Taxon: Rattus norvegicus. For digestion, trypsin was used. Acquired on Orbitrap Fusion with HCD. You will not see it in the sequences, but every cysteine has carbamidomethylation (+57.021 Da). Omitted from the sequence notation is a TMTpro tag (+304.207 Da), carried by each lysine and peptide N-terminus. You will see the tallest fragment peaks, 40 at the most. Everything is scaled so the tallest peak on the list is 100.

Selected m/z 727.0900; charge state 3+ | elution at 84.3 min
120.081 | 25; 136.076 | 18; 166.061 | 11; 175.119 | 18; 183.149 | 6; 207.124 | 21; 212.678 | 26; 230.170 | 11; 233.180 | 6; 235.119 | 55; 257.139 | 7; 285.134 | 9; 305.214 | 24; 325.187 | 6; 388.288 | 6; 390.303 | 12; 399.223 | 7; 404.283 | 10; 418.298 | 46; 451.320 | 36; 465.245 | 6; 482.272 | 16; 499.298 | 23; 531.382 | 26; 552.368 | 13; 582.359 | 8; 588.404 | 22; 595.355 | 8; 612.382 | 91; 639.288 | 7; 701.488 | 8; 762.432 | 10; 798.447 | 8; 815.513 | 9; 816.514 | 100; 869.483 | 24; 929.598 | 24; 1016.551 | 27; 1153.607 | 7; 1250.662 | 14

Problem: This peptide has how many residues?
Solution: A total of 17 residues.

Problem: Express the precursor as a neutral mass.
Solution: 2178.248 Da, from (m/z − 1.00728) × 3.

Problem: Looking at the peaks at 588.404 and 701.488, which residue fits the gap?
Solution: Gap 113.084: leucine or isoleucine (L/I), residue mass 113.084.

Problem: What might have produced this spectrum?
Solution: LIGLDIPHFAADLPLNR (0.99)

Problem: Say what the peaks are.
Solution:
F immonium: 120.081
y(1)+: 175.119
internal PH-CO: 207.124
internal PH: 235.119
internal HF-CO: 257.139
internal HF: 285.134
intact tag: 305.214
internal PLN: 325.187
a(1)+: 390.303
internal IGLD: 399.223
b(1)+: 418.298
y(4)-NH3+: 482.272
y(4)+: 499.298
b(2)+: 531.382
b(8)++: 582.359
b(3)+: 588.404
y(5)-NH3+: 595.355
y(5)+: 612.382
internal PHFAAD: 639.288
b(4)+: 701.488
y(7)+: 798.447
b(5)+: 816.514
y(8)+: 869.483
b(6)+: 929.598
y(9)+: 1016.551
y(10)+: 1153.607
y(11)+: 1250.662

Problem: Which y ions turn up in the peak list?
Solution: y1, y4, y5, y7, y8, y9, y10 and y11.